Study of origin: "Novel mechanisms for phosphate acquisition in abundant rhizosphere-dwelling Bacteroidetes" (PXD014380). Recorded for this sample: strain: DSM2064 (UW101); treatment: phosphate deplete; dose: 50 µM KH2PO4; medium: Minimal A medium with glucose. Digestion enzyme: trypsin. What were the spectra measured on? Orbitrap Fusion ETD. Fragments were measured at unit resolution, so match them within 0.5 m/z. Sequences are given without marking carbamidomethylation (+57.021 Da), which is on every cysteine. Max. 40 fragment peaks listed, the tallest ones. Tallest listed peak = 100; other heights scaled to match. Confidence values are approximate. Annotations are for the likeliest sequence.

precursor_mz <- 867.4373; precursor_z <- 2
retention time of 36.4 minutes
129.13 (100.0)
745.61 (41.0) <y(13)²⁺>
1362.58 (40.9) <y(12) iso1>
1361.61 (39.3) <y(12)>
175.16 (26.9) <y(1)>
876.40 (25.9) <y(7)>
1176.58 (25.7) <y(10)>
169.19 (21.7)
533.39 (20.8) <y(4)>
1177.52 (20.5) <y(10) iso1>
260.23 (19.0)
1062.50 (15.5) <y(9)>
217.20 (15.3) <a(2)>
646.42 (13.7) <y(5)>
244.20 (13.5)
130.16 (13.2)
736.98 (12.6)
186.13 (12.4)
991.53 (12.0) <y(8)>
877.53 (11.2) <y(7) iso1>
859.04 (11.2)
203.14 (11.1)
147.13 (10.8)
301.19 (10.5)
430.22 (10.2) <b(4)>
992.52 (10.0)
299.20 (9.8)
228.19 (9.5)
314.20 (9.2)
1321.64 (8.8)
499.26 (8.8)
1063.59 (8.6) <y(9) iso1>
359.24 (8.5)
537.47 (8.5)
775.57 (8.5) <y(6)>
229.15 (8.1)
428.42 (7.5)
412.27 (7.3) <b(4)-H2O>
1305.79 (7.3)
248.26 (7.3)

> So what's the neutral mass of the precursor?
Neutral mass: 1732.860 Da; formula: (m/z − 1.00728) × 2.

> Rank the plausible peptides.
LMKGQNADTEINMIR [0.99]

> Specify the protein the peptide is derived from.
RagB/SusD domain-containing protein (NU08_4293, A0A444VSV8, Flavobacterium anhuiense), residues 406 to 420; it is shared, with other genes numbering 2.

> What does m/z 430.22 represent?
What appears at m/z 430.22 is b(4), namely the first 4 residues (LMKG), charge 1+.

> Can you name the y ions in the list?
y1, y4, y5, y6, y7, y8, y9, y10, y12 and y13.